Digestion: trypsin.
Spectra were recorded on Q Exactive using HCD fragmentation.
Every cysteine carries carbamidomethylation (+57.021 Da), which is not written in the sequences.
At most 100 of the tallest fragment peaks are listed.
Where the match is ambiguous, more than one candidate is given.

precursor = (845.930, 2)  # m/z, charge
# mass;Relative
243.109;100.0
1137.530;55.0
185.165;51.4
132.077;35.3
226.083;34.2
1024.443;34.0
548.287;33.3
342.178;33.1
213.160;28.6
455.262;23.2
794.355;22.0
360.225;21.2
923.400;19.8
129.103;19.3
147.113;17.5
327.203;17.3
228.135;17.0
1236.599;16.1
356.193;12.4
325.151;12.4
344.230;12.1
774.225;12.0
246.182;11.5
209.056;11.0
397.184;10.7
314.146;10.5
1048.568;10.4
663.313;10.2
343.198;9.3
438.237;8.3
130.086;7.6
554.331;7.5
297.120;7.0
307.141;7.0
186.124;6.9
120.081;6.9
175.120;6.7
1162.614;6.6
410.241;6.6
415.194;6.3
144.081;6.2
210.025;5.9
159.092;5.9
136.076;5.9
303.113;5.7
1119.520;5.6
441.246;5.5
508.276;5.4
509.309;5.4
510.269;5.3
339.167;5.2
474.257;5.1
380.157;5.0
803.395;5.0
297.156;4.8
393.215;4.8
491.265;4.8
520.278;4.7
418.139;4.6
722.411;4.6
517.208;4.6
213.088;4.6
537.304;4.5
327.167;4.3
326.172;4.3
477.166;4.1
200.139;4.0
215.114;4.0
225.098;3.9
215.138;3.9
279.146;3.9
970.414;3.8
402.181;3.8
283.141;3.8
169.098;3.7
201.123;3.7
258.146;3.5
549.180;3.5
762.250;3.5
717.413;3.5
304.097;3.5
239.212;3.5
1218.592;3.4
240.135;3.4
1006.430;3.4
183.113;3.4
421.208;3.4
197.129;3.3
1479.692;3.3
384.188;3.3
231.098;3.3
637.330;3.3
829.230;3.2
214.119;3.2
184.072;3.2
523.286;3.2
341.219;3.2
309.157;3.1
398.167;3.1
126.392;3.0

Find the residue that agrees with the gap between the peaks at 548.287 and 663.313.
They sit 115.026 apart, and that matches aspartate (D) (residue mass 115.027).

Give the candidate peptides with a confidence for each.
  VINQVLTEMDGMNVK | 0.99

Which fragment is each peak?
129.103 (y(1)-18) | 130.086 (y(1)-17) | 147.113 (y(1)) | 185.165 (a(2)) | 186.124 (int NV-28) | 197.129 (int LT-18) | 200.139 (int IN-28) | 213.088 (int TE-18) | 213.160 (b(2)) | 214.119 (int NV) | 215.114 (int NQ-28) | 215.138 (int LT) | 228.135 (int IN) | 231.098 (int TE) | 243.109 (int NQ) | 246.182 (y(2)) | 303.113 (int GMN) | 304.097 (int MDG) | 327.203 (b(3)) | 341.219 (int QVL) | 342.178 (int NQV) | 343.198 (y(3)-17) | 356.193 (int INQ) | 360.225 (y(3)) | 402.181 (int GMNV) | 418.139 (int DGMN) | 438.237 (b(4)-17) | 455.262 (b(4)) | 477.166 (int TEMD) | 491.265 (y(4)) | 537.304 (b(5)-17) | 548.287 (y(5)) | 554.331 (b(5)) | 663.313 (y(6)) | 794.355 (y(7)) | 923.400 (y(8)) | 1006.430 (y(9)-18) | 1024.443 (y(9)) | 1119.520 (y(10)-18) | 1137.530 (y(10)) | 1218.592 (y(11)-18) | 1236.599 (y(11))